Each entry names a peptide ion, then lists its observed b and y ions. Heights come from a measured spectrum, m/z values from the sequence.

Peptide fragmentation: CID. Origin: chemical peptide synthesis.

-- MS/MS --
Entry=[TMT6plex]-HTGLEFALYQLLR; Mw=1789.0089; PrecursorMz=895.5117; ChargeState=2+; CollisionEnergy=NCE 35
         M/Z         Int.          ion
    288.2030            1           y2
    367.2291           29           b1
    401.2871            3           y3
    457.7503           31         b6++
    468.2768           14           b2
    493.2689           49         b7++
    512.3029            2         y8++
    525.2983           17           b3
    529.3456            6           y4
    549.8109           18         b8++
    631.3425            4         b9++
    638.3823           22           b4
    692.4090           15           y5
    695.3718            4        b10++
    751.9139            2        b11++
    767.4249           38           b5
    805.4930           16           y6
    808.4559            4        b12++
    876.5302           14           y7
    914.4933           19           b6
    985.5305           34           b7
   1023.5986           61           y8
   1098.6145           31           b8
   1152.6411           42           y9
   1261.6779           14           b9
   1265.7252           15          y10
   1322.7467           71          y11
   1389.7365           11          b10
   1423.7944          100          y12
   1502.8204           10          b11
   1615.9045           20          b12

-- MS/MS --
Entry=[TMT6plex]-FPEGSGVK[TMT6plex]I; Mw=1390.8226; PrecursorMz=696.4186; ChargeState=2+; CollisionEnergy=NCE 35
         M/Z         Int.          ion
    377.2386           47           b1
    474.2914            1           b2
    489.3598           11           y2
    508.3029            8         y8++
    588.4282            4           y3
    603.3340           17           b3
    630.8713           36         b8++
    645.4497            7           y4
    660.3555            5           b4
    732.4817            4           y5
    747.3875            3           b5
    789.5032           26           y6
    804.4089            2           b6
    903.4774            5           b7
    918.5458            3           y7
   1015.5985          100           y8

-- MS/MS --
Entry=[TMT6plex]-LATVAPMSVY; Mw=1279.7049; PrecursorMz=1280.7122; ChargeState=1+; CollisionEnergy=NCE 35
         M/Z         Int.          ion
    414.2914           13           b2
    515.3391           31           b3
    596.2748           21           y5
    614.4075           49           b4
    667.3120            4           y6
    685.4446          100           b5
    782.4974            3           b6
    913.5378           11           b7
   1000.5699           15           b8
   1099.6383           15           b9

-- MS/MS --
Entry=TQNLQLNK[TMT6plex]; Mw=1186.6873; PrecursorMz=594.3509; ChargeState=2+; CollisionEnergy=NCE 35
         M/Z         Int.          ion
    230.1135           19           b2
    344.1565           10           b3
    366.2343            3         y4++
    376.2757           35           y1
    422.7763            4         y5++
    457.2405           19           b4
    479.7978           23         y6++
    490.3187           60           y2
    543.8271            8         y7++
    585.2991          100           b5
    603.4027           42           y3
    698.3832           18           b6
    731.4613           36           y4
    812.4261           18           b7
    844.5453           12           y5
    958.5883           17           y6

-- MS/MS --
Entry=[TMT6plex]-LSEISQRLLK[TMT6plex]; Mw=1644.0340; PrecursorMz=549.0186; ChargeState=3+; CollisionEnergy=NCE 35
         M/Z         Int.          ion
    188.6415            2         y1++
    343.2543           13           b1
    376.2757           67           y1
    379.7761           10         y4++
    430.2863           13           b2
    443.8054           43         y5++
    487.3214            6         y6++
    489.3598           70           y2
    522.3060           45         b7++
    543.8635          100         y7++
    559.3289           54           b3
    578.8480           11         b8++
    602.4438           47           y3
    608.3848            9         y8++
    635.3900           25         b9++
    651.9008           35         y9++
    672.4130           29           b4
    758.5450            6           y4
    759.4450           17           b5
    886.6036            4           y5
    887.5035            4           b6
    973.6356            1           y6
   1086.7196            1           y7

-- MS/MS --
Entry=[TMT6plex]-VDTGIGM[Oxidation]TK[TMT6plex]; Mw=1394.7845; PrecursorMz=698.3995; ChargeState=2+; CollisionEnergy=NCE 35
         M/Z         Int.          ion
    329.2386           19           b1
    376.2757           19           y1
    444.2656          100           b2
    477.3234           12           y2
    545.3132           15           b3
    602.3347           18           b4
    624.3588            5           y3
    681.3802           26           y4
    715.4188           26           b5
    772.4402           10           b6
    794.4644            4           y5
    851.4858           11           y6
    919.4756            5           b7
    952.5335           53           y7
   1020.5233            4           b8
   1067.5604           20           y8

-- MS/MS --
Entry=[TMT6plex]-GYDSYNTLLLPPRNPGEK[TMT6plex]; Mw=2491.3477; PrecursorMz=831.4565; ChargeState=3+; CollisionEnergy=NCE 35
         M/Z         Int.          ion
    287.1917            3           b1
    376.2757           25           y1
    387.2214            2         y5++
    450.2550            7           b2
    505.3183            8           y2
    513.7983            2         y7++
    562.3398           45           y3
    565.2819           60           b3
    618.8668           12         y9++
    652.3140           12           b4
    659.3926           28           y4
    675.4088            8        y10++
    731.9508           10        y11++
    773.4355           18           y5
    815.3773           23           b5
    839.4961            3        y13++
    860.4670            8        b13++
    917.4885           20        b14++
    921.0278            8        y14++
    929.4202           15           b6
    964.5438          100        y15++
    966.0148           15        b15++
    994.5256            5        b16++
   1022.0573           12        y16++
   1026.5894           12           y7
   1030.4679           13           b7
   1059.0469           17        b17++
   1103.5889            7        y17++
   1123.6421           65           y8
   1143.5520           15           b8
   1236.7262            8           y9
   1256.6360           22           b9
   1349.8103            5          y10
   1369.7201           27          b10

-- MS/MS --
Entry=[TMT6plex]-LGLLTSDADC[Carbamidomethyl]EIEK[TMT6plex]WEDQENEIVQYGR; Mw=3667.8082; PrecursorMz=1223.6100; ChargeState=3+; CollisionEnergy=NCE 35
         M/Z         Int.          ion
    343.2543            3           b1
    395.2037            4           y3
    400.2757           12           b2
    513.3598           25           b3
    523.2623           10           y4
    554.2751            1         y9++
    618.3044            2        y10++
    622.3307           13           y5
    626.4438           28           b4
    675.8179            5        y11++
    727.4915           14           b5
    735.4148           21           y6
    740.3392            2        y12++
    814.5236            6           b6
    833.3788            2        y13++
    864.4574            8           y7
    929.5505           70           b7
    978.5003           35           y8
   1000.5876           10           b8
   1002.5398           57        b14++
   1012.0078           31        y14++
   1076.5291           18        y15++
   1095.5795           19        b15++
   1107.5430            9           y9
   1115.6146           70           b9
   1133.0710           20        y16++
   1160.1008           50        b16++
   1197.5924            8        y17++
   1235.6014           75          y10
   1275.6453            6          b10
   1277.6077          100        y18++
   1281.6436            9        b18++
   1335.1212            7        y19++
   1346.1648           14        b19++
   1350.6284           30          y11
   1370.6398           92        y20++
   1403.1863            9        b20++
   1404.6879           16          b11
   1428.1532           11        y21++
   1467.7076           36        b21++
   1471.6692           21        y22++
   1479.6710           20          y12
   1517.7719           13          b12
   1522.1931           31        y23++
   1524.2496           26        b22++
   1573.7838           31        b23++
   1578.7351           35        y24++
   1635.2771            8        y25++
   1637.8131           21        b24++
   1646.8145           28          b13
   1663.7878           46        y26++
   1665.7504           30          y13
   1747.8555           20        b26++

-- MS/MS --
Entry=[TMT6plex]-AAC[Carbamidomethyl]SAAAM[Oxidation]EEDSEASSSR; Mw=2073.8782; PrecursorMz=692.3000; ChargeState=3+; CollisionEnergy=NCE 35
         M/Z         Int.          ion
    262.1510           31           y2
    301.2073           23           b1
    349.1830           54           y3
    372.2444           15           b2
    436.2150           92           y4
    484.2018            8         y9++
    507.2521           69           y5
    532.2751           15           b3
    548.7231           38        y10++
    619.3071          100           b4
    622.2408           38        y11++
    636.2947           69           y6
    723.3268           31           y7
    761.3813           62           b6
    832.4185           77           b7
    838.3537           54           y8
    887.8464           15        y17++
    967.3963           38           y9
    979.4539           23           b8
   1096.4388           15          y10
   1108.4965            8           b9
   1243.4742           15          y11

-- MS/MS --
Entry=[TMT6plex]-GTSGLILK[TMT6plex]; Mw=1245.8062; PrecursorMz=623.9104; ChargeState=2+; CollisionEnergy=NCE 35
         M/Z         Int.          ion
    287.1917            8           b1
    358.2676            1         y4++
    376.2757           51           y1
    386.7783            2         y5++
    388.2393            9           b2
    430.2943            2         y6++
    475.2714           10           b3
    480.8182            4         y7++
    489.3598           45           y2
    532.2928           16           b4
    602.4438          100           y3
    645.3769           32           b5
    715.5280            8           y4
    758.4610           43           b6
    772.5494           15           y5
    859.5814           22           y6
    871.5450           37           b7
    960.6291           15           y7

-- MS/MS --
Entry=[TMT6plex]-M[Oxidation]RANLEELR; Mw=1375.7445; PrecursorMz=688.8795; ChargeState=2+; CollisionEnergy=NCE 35
         M/Z         Int.          ion
    288.2030          100           y2
    417.2456           25           y3
    659.3723           50           y5
   1089.5560           50           b7